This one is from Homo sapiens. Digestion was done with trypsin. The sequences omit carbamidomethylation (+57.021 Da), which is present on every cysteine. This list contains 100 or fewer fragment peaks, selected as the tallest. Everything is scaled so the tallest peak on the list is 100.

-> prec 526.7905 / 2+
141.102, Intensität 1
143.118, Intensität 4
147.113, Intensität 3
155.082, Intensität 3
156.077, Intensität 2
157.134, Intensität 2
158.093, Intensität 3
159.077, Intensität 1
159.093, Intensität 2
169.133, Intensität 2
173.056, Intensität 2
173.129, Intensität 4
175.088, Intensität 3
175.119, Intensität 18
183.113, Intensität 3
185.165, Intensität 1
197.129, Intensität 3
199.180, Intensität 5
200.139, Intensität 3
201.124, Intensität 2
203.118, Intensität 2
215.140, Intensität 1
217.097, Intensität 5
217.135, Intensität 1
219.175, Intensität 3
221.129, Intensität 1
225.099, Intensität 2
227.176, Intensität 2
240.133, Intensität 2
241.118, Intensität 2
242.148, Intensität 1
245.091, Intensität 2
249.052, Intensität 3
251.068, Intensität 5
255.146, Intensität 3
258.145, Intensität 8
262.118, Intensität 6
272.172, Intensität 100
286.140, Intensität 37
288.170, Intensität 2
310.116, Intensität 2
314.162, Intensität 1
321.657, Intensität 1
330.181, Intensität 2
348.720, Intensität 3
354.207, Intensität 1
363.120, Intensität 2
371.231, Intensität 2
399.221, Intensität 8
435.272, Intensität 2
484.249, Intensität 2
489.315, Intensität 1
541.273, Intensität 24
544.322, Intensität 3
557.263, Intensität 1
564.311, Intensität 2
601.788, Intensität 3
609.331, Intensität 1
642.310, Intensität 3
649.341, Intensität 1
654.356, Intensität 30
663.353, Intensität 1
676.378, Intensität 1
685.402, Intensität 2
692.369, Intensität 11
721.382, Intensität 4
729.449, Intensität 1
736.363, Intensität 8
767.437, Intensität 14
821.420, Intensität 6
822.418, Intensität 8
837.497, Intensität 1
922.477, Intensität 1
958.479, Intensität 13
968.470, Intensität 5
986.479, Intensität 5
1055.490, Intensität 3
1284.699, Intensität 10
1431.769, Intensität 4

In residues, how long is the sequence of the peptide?
10 residues.

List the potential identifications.
DGLLLGPDPR, probability 0.99

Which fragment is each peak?
175.119 y1+, 272.172 y2+, 484.249 y4+, 541.273 y5+, 654.356 y6+, 767.437 y7+, 173.056 b2+, 286.140 b3+, 399.221 b4+, 158.093 y1-NH3+, 255.146 y2-NH3+, 258.145 a3+, 371.231 a4+, 155.082 internal-GP, 199.180 internal-LL-CO, 227.176 internal-LL